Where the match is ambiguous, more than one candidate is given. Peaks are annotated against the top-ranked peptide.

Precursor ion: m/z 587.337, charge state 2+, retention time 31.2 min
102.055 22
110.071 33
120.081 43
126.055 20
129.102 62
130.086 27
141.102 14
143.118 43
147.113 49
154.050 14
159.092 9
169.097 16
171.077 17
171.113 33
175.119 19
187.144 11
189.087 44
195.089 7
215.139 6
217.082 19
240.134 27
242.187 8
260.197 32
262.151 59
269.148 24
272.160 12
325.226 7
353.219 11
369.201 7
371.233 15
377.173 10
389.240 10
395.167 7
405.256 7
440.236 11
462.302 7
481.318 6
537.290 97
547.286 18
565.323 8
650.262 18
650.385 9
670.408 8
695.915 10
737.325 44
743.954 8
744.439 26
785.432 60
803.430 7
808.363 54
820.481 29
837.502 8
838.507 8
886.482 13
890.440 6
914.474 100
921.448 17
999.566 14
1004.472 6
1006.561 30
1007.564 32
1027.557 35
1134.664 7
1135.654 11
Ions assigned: 147.11 (y1 +K) | 260.20 (y2 +L) | 389.24 (y3 +E) | 803.43 (y6 +LWD) | 215.14 (b2 +TL) | 670.41 (b5 +RLW) | 785.43 (b6 +D) | 914.47 (b7 +E) | 1027.56 (b8 +L) | 129.10 (y1-H2O) | 130.09 (y1-NH3) | 242.19 (y2-H2O) | 187.14 (a2) | 886.48 (a7) | 999.57 (a8) | 102.06 (Imm-E) | 159.09 (Imm-W)
Ranking:
1. TLRLWDELK (prob. 99%)
PTMs: none | Cleavages seen: 6 of 8 | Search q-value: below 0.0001 | Protein match: Formate acetyltransferase (Amuc_1543, B2ULH7) | Organism: Akkermansia muciniphila | Precursor neutral mass: 1172.659 Da
Probably mixed in: GLTPAALKWGILPAGHR, 3+, precursor 586.68. Ions: 171.11 (b2) | 175.12 (y1) | 272.16 (b3) | 369.20 (y3) | 440.24 (y4) | 537.29 (y5) | 820.48 (y8) | 1006.56 (y9)

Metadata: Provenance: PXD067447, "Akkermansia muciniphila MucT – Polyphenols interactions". organism=Akkermansia muciniphila ATCC BAA-835. The sample: strain: MucT (ATCC BAA-835); material: cells; medium: basal medium; treatment: vehicle control; time: 12 h. Digestion: trypsin. Data were collected with HCD fragmentation on Orbitrap Exploris 480.